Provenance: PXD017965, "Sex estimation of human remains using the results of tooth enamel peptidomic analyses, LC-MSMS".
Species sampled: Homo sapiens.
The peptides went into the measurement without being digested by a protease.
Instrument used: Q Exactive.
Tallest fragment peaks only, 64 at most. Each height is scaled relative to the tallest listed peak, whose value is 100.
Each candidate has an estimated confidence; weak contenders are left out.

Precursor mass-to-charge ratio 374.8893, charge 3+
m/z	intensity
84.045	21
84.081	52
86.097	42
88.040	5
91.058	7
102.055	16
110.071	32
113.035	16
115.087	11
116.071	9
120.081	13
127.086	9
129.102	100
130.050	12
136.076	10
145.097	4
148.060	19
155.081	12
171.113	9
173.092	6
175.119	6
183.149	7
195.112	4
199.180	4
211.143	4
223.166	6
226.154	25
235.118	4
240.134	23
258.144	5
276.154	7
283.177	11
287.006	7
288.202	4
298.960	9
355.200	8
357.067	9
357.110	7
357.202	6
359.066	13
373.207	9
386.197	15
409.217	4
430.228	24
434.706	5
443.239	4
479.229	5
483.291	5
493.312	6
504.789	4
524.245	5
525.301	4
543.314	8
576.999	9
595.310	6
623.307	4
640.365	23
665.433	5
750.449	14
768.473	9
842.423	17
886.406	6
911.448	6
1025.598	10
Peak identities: imm. K-NH3 = 84.081 | imm. L/I = 86.097 | b2 = 226.154 | y4 = 430.228 | y6 = 640.365 | imm. E-H2O = 84.045 | y1 = 148.060 | imm. E = 102.055 | b7 = 750.449 | y1-H2O = 130.050 | int. GPK = 283.177 | y9 = 1025.598 | y3 = 373.207 | y5 = 543.314 | b3 = 355.200 | y2 = 276.154 | int. PLGPK = 493.312 | y2-H2O = 258.144 | b4 = 483.291 | y9-NH3 2+ = 504.789 | y5-H2O = 525.301
Peptide matches: {"PKEKPLGPKE": "99%"}
Explained intensity: 41% | Bonds covered: 9 of 9 | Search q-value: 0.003 | Protein match: Enamelin (ENAM, Q9NRM1) | Position in protein: 436-445 | Precursor neutral mass: 1121.646 Da | Order not shown by the fragments: none